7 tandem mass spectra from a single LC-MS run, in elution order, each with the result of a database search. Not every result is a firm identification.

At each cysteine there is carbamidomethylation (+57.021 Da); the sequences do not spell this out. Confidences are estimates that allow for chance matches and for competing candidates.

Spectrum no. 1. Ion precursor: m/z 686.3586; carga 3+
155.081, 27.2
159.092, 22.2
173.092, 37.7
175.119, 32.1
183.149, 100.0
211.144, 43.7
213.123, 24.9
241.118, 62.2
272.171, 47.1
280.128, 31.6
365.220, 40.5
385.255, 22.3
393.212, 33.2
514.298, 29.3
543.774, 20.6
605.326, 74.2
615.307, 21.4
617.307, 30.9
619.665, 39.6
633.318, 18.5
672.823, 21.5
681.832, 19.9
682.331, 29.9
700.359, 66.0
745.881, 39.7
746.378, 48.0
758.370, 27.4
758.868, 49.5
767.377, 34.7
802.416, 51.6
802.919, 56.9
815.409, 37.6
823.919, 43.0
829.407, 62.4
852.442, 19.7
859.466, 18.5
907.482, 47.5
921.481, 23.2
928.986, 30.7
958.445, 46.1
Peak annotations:
- y(1), 175.119
- y(2), 272.171
- y(3), 385.255
- y(4), 514.298
- y(6), 700.359
- y(7), 829.407
- y(8), 958.445
- y(9)++, 543.774
- y(10)++, 617.307
- y(11)++, 681.832
- y(12)++, 745.881
- y(13)++, 802.416
- y(15)++, 907.482
- y(15)+++, 605.326
- y(11)-H2O++, 672.823
- y(11)++ isotope, 682.331
- y(12)++ isotope, 746.378
- y(13)++ isotope, 802.919
Top hit: [+43.0058]-EAPILKEFKEEGEEIPR [very likely] or EAPILK[+43.0058]EFKEEGEEIPR [long shot]
Same sequence; the site is what is uncertain.
Mods: carbamylation on the N-terminus
Precursor error: +3.1 ppm
Species: Homo sapiens
Neutral mass: 2056.054 Da
Residues whose order the peaks leave open: E1-A2, P3-I4, G12-E13

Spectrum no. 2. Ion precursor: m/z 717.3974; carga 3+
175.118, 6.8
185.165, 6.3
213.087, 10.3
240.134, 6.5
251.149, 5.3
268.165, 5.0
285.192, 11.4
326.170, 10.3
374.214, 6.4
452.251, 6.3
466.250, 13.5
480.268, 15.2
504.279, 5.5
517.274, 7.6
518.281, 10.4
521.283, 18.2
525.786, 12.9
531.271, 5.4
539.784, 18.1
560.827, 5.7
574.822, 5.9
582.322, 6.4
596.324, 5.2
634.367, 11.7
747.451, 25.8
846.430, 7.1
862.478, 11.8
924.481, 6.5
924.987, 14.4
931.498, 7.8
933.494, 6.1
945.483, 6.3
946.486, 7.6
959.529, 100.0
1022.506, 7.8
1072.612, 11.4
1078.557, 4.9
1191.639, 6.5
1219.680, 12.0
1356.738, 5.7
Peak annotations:
- y(1), 175.118
- y(3), 374.214
- y(4), 521.283
- y(5), 634.367
- y(6), 747.451
- y(7), 862.478
- y(8), 959.529
- y(8)++, 480.268
- y(9), 1072.612
- y(10), 1219.680
- y(11), 1356.738
- y(15)++, 933.494
- b(2), 285.192
- b(7), 931.498
- b(7)++, 466.250
- b(8), 1078.557
- b(8)++, 539.784
- b(9), 1191.639
- b(9)++, 596.324
- y(15)-H2O++, 924.481
- y(15)-NH3++, 924.987
- b(2)-NH3, 268.165
- b(8)-NH3++, 531.271
- int. PD, 213.087
- int. IPD, 326.170
Top hit: [+43.0058]-IKQIMHHFIPDLLFAQR [near certain]
Mods: carbamylation on the N-terminus
Precursor error: +3.9 ppm
Species: Homo sapiens
Neutral mass: 2149.170 Da
Residues whose order the peaks leave open: I1-K2, Q3-H6, A15-Q16

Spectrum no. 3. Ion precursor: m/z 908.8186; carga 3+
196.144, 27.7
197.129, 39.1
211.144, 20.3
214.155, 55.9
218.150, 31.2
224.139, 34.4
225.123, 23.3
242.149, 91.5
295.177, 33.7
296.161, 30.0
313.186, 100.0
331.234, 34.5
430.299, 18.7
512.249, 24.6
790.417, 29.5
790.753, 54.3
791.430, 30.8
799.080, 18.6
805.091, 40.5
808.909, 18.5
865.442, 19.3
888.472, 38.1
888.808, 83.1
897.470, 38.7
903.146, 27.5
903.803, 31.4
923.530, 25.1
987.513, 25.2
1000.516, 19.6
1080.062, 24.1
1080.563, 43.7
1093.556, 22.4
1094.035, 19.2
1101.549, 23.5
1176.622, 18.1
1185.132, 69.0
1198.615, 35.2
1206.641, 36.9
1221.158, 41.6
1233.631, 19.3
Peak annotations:
- y(2), 218.150
- y(3), 331.234
- y(4), 430.299
- y(8), 923.530
- y(14)++, 808.909
- y(18)++, 1101.549
- y(20)++, 1206.641
- b(2), 242.149
- b(3), 313.186
- y(21)-NH3++, 1233.631
- b(2)-H2O, 224.139
- b(2)-NH3, 225.123
- b(3)-H2O, 295.177
- b(3)-NH3, 296.161
- a(2), 214.155
- precursor-NH3+++, 903.146
- int. PI, 211.144
- int. PIWD, 512.249
Top hit: QLAPIWDK[+43.0058]LGETYKDHENIVIAK [likely] or QLAPIWDKLGETYK[+43.0058]DHENIVIAK [long shot]
Same sequence; the site is what is uncertain.
Species: Homo sapiens
Neutral mass: 2723.434 Da

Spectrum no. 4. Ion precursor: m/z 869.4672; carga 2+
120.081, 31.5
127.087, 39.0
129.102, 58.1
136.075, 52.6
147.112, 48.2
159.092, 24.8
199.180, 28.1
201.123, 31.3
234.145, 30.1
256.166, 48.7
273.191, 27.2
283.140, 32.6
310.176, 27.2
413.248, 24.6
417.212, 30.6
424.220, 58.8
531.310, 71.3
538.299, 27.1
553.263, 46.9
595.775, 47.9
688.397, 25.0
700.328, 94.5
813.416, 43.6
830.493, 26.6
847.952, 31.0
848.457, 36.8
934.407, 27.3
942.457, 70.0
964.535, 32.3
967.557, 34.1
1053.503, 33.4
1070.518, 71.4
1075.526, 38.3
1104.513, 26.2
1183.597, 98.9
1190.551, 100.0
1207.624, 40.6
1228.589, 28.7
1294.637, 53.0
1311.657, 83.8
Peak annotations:
- y(1), 147.112
- y(2), 310.176
- y(3), 424.220
- y(4), 553.263
- y(5), 700.328
- y(6), 813.416
- y(7), 942.457
- y(8), 1070.518
- y(9), 1183.597
- y(10), 1311.657
- y(1)-H2O, 129.102
- y(10)-NH3, 1294.637
- b(5)-NH3, 538.299
- imm. F, 120.081
- imm. Y, 136.075
Top hit: [+43.0058]-AALKQLQEIFENYK [toss-up] or AALK[+43.0058]QLQEIFENYK [toss-up]
Same sequence; the site is what is uncertain.
Species: Homo sapiens
Neutral mass: 1736.920 Da

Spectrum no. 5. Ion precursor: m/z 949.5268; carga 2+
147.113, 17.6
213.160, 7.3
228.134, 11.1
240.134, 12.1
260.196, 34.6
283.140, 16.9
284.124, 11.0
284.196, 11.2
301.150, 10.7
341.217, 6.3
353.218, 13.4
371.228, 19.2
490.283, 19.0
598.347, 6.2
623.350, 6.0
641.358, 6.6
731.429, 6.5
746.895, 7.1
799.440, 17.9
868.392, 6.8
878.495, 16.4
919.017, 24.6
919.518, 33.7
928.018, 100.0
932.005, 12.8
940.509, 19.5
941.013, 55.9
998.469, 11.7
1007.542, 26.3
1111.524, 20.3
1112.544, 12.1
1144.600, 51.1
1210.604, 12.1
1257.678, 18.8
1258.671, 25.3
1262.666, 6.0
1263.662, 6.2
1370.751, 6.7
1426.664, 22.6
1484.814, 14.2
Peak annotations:
- y(1), 147.113
- y(2), 260.196
- y(4), 490.283
- y(6), 731.429
- y(7), 878.495
- y(8), 1007.542
- y(9), 1144.600
- y(10), 1257.678
- y(11), 1370.751
- y(12), 1484.814
- y(13)++, 799.440
- b(2), 301.150
- b(5), 641.358
- y(3)-H2O, 371.228
- b(2)-H2O, 283.140
- b(2)-NH3, 284.124
- b(5)-H2O, 623.350
- b(10)-H2O, 1262.666
- b(10)-NH3, 1263.662
- b(12)-NH3++, 746.895
- precursor-H2O++, 940.509
- precursor-NH3++, 941.013
- int. LN, 228.134
- int. LNL, 341.217
- y(10) isotope, 1258.671
Top hit: [+43.0058]-EKLNLLHEFLQTEIK [near certain]
Mods: carbamylation on the N-terminus
Precursor error: +4.3 ppm
Species: Homo sapiens
Neutral mass: 1897.039 Da
Residues whose order the peaks leave open: E1-K2, L10-Q11, T12-E13

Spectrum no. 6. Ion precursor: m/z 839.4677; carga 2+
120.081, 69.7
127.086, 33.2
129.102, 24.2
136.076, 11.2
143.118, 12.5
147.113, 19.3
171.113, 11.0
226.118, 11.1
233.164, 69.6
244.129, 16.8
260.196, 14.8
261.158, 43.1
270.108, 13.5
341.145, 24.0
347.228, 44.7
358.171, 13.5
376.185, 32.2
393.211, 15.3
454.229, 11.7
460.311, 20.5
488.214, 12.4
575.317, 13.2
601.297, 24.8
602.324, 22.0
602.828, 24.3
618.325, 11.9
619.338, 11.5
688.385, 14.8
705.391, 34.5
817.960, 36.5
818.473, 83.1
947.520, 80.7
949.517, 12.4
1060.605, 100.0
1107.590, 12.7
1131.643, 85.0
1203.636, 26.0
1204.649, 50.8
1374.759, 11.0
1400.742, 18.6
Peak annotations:
- y(1), 147.113
- y(2), 260.196
- y(3), 347.228
- y(4), 460.311
- y(6), 705.391
- y(7), 818.473
- y(8), 947.520
- y(9), 1060.605
- y(10), 1131.643
- y(12), 1374.759
- b(5), 618.325
- y(1)-H2O, 129.102
- b(5)-NH3, 601.297
- int. DK, 244.129
- int. ELNM, 488.214
- imm. F, 120.081
Top hit: [+43.0058]-FLDKALELNMLSLK [very likely] or FLDK[+43.0058]ALELNMLSLK [long shot]
Same sequence; the site is what is uncertain.
Mods: carbamylation on the N-terminus
Precursor error: +2.2 ppm
Species: Homo sapiens
Neutral mass: 1676.921 Da
Residues whose order the peaks leave open: F1-L2, D3-K4, N9-M10

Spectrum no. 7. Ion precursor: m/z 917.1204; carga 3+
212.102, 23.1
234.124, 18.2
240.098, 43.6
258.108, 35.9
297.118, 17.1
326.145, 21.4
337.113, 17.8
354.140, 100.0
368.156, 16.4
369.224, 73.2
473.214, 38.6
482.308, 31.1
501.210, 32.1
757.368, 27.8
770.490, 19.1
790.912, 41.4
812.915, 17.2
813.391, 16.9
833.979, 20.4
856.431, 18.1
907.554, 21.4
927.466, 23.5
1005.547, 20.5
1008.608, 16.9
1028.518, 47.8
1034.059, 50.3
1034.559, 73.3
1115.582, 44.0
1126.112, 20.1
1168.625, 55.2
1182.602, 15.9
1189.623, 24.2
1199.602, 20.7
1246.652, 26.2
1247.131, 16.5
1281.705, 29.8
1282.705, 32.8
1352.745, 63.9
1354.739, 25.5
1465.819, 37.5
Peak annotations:
- y(6), 770.490
- y(7), 907.554
- y(8), 1008.608
- y(9), 1168.625
- y(10), 1281.705
- y(11), 1352.745
- y(12), 1465.819
- y(17)++, 1005.547
- y(18)++, 1034.059
- y(19)++, 1115.582
- b(2), 258.108
- b(2)-H2O, 240.098
- b(3)-H2O, 354.140
- b(4)-H2O, 501.210
- y(18)++ isotope, 1034.559
- y(10) isotope, 1282.705
Top hit: EQNFYGSQESIIALCTHLQQLIR with an M+1 precursor [very likely]
Mods: only the fixed ones
Species: Homo sapiens
Neutral mass: 2748.339 Da (M+1 peak)
Residues whose order the peaks leave open: E1-Q2, N3-F4, S7-I11, L18-R23

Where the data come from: Sample organism: Homo sapiens. Sample details: strain: LoVo. Protein cleavage by trypsin. Frag. method: HCD.